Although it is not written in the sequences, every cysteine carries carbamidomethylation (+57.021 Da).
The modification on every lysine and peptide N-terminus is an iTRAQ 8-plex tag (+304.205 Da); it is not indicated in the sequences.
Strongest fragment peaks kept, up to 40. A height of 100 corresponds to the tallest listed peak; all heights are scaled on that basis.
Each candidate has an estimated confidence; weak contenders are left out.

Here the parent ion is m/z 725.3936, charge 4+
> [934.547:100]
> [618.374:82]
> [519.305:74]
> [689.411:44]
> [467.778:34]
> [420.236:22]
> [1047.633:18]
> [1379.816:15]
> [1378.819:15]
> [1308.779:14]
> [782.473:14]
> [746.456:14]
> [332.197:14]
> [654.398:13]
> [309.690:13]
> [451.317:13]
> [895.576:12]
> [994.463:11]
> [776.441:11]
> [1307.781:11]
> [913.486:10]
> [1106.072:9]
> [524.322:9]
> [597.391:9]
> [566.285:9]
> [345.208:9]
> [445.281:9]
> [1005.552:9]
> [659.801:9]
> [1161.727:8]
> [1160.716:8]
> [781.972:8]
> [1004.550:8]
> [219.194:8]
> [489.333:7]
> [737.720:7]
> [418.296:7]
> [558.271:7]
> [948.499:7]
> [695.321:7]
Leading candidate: DVVASN(deam)GGSDEAIAFLLPHLEAVLR
Confidence: 0.95
Modifications: deamidation on N6; Molecular formula: C122[13C]7H208N33[15N]O41; Calculated mass: 2897.5441 Da; Share of listed intensity explained: 78%; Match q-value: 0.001; Protein: TOG domain-containing protein (PHATRDRAFT_49748, B7GBS0); Neutral mass: 2897.545 Da; Order taken from the database: G8-E11, P18-R25
Assignments:
332.197,internal IAF
420.236,b1
445.281,internal IAFL
467.778,y8++
519.305,b2
524.322,y9++
618.374,b3
654.398,y11++
689.411,b4
746.456,y13++
776.441,b5
781.972,y14++
782.473,y14++ iso1
934.547,y8
948.499,b7
1004.550,y19++
1047.633,y9
1160.716,y10
1161.727,y10 iso1
1307.781,y11
1308.779,y11 iso1
1378.819,y12
1379.816,y12 iso1

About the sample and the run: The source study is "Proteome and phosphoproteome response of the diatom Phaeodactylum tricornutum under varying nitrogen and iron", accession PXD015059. Source organism: Phaeodactylum tricornutum. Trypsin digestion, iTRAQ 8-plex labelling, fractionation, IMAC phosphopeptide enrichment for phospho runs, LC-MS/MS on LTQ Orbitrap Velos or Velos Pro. The sample: material: cells. Digestion protease: trypsin. Source instrument: LTQ Orbitrap Velos.